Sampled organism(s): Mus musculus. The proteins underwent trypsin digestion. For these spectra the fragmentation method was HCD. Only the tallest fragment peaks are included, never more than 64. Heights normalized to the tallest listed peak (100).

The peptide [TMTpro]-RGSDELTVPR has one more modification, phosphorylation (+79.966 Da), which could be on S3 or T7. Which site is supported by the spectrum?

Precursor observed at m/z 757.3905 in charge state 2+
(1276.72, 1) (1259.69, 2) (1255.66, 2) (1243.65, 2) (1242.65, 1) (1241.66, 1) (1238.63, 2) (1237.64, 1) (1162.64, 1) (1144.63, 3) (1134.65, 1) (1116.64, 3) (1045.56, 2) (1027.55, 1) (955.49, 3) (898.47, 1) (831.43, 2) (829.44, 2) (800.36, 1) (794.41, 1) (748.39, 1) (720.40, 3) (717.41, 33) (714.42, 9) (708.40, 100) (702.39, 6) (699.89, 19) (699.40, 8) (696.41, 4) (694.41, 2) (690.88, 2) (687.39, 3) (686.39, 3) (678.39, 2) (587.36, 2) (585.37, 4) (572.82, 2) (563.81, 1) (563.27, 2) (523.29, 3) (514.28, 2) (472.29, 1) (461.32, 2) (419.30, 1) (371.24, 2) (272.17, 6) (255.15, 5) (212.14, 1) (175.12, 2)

Assigned site S3: [TMTpro]-RGS[Phospho]DELTVPR. The evidence from y5 at 585.37, y6 at 714.42 and y7 at 829.44 fits S3 and not T7.

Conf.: 99%
Interpreted peaks:
175.12 y1
255.15 y2-NH3
272.17 y2
371.24 y3
461.32 b1
472.29 y4
523.29 b7-H3PO4^2
563.27 b7-H2O^2
572.82 b8-H3PO4^2
585.37 y5
587.36 b3-H3PO4
696.41 y6-H2O
702.39 b4-H3PO4
708.40 parent-H3PO4^2
714.42 y6
748.39 parent-H2O^2
800.36 b4
829.44 y7
831.43 b5-H3PO4
898.47 y8-H3PO4
955.49 y9-H3PO4
1045.56 b7-H3PO4
1144.63 b8-H3PO4